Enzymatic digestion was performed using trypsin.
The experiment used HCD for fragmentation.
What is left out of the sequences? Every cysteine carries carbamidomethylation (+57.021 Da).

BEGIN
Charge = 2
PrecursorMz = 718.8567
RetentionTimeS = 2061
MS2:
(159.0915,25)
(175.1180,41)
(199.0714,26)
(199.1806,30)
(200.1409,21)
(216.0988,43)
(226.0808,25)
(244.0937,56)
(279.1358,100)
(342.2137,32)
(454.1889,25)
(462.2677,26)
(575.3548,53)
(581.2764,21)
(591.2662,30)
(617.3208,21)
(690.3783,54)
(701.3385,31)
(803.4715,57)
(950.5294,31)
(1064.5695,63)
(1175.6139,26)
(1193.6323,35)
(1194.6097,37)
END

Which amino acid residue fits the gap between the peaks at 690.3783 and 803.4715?
A gap of 113.0932 fits leucine or isoleucine (L/I), residue mass 113.0841.

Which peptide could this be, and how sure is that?
1. NEENFLDLSSIR | high

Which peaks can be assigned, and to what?
175.1180: y1+
216.0988: a2+
226.0808: b2-H2O+
244.0937: b2+
462.2677: y4+
575.3548: y5+
690.3783: y6+
803.4715: y7+
950.5294: y8+
1064.5695: y9+
1175.6139: y10-H2O+
1193.6323: y10+